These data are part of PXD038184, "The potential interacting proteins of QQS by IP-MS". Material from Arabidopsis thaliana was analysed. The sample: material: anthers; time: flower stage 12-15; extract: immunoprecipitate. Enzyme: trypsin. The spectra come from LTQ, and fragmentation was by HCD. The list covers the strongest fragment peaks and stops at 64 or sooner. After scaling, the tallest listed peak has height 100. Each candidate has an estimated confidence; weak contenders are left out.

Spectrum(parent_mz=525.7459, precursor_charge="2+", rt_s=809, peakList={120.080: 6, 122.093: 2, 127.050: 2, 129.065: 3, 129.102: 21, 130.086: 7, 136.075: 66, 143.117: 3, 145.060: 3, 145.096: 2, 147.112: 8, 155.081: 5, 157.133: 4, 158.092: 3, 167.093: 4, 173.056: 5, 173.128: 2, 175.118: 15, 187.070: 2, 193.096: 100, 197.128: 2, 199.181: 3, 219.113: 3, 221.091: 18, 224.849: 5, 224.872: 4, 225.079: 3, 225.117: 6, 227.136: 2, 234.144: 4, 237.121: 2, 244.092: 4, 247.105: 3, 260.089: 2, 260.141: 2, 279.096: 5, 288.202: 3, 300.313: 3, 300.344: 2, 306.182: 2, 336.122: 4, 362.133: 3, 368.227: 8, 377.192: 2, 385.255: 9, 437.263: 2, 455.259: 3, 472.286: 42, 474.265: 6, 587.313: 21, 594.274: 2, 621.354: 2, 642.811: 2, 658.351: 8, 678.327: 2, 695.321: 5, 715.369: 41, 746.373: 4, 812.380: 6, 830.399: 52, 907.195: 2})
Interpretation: GYDGADSPIR, 0.50; or GYDGADSPLR, 0.50
I/L variants: identical fragment masses.
Fragment annotation under the best match:
* 175.12 = y1
* 288.20 = y2
* 385.26 = y3
* 472.29 = y4
* 587.31 = y5
* 658.35 = y6
* 715.37 = y7
* 830.40 = y8
* 221.09 = b2
* 336.12 = b3
* 158.09 = y1-NH3
* 368.23 = y3-NH3
* 455.26 = y4-NH3
* 812.38 = y8-H2O
* 193.10 = a2
* 129.07 = int(GA)
* 145.06 = int(DG-CO)
* 173.06 = int(DG)
* 187.07 = int(AD)
* 244.09 = int(DGA)
* 279.10 = int(YD)
* 136.08 = imm Y